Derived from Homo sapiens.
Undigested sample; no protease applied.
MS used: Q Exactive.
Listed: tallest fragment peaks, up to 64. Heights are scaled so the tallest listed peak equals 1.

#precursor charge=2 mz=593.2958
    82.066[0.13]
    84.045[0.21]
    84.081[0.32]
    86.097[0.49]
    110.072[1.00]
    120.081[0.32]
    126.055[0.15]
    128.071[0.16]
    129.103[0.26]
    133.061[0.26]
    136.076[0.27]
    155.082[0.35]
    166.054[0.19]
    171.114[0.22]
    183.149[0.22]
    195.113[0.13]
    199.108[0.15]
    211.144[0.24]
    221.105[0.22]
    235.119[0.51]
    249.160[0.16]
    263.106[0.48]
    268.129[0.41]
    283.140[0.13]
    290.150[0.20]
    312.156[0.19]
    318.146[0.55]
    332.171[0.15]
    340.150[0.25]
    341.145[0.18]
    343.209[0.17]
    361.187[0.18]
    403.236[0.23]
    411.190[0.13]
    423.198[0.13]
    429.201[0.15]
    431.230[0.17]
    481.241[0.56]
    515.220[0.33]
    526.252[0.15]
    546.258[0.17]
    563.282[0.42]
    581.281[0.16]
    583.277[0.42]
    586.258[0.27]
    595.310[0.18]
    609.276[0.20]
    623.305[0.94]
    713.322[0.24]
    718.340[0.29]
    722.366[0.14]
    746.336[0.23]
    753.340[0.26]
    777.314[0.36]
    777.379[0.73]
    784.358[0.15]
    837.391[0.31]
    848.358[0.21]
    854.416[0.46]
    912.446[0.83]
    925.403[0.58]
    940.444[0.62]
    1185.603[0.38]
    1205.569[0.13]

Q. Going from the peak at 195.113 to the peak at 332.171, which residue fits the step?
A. The two peaks differ by 137.058; this matches histidine (H), residue mass 137.059.

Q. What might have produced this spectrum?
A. PPHPGHPGYIN
Match probability: 99%

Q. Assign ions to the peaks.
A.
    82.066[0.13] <n/a>
    84.045[0.21] <n/a>
    84.081[0.32] <n/a>
    86.097[0.49] <imm L/I>
    110.072[1.00] <imm H>
    120.081[0.32] <n/a>
    126.055[0.15] <n/a>
    128.071[0.16] <n/a>
    129.103[0.26] <n/a>
    133.061[0.26] <y1>
    136.076[0.27] <imm Y>
    155.082[0.35] <n/a>
    166.054[0.19] <n/a>
    171.114[0.22] <n/a>
    183.149[0.22] <n/a>
    195.113[0.13] <b2>
    199.108[0.15] <n/a>
    211.144[0.24] <n/a>
    221.105[0.22] <n/a>
    235.119[0.51] <n/a>
    249.160[0.16] <n/a>
    263.106[0.48] <n/a>
    268.129[0.41] <n/a>
    283.140[0.13] <n/a>
    290.150[0.20] <n/a>
    312.156[0.19] <b6(2+)>
    318.146[0.55] <internal PGY>
    332.171[0.15] <b3>
    340.150[0.25] <n/a>
    341.145[0.18] <n/a>
    343.209[0.17] <n/a>
    361.187[0.18] <n/a>
    403.236[0.23] <n/a>
    411.190[0.13] <n/a>
    423.198[0.13] <n/a>
    429.201[0.15] <internal HPGH>
    431.230[0.17] <internal PGYI>
    481.241[0.56] <n/a>
    515.220[0.33] <n/a>
    526.252[0.15] <internal PHPGH>
    546.258[0.17] <y5-NH3>
    563.282[0.42] <y5>
    581.281[0.16] <n/a>
    583.277[0.42] <n/a>
    586.258[0.27] <n/a>
    595.310[0.18] <a6>
    609.276[0.20] <internal PGHPGY>
    623.305[0.94] <b6>
    713.322[0.24] <n/a>
    718.340[0.29] <n/a>
    722.366[0.14] <n/a>
    746.336[0.23] <n/a>
    753.340[0.26] <n/a>
    777.314[0.36] <n/a>
    777.379[0.73] <b8>
    784.358[0.15] <n/a>
    837.391[0.31] <y8-NH3>
    848.358[0.21] <n/a>
    854.416[0.46] <y8>
    912.446[0.83] <a9>
    925.403[0.58] <n/a>
    940.444[0.62] <b9>
    1185.603[0.38] <n/a>
    1205.569[0.13] <n/a>

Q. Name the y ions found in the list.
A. y1, y5 and y8.

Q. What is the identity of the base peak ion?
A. The peak at m/z 110.072 is the ion imm H, which here means the immonium ion of histidine.

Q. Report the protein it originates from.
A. Amelogenin, X isoform (AMELX, Q99217), residues 20 to 30 (not unique: other genes encoding it, 1).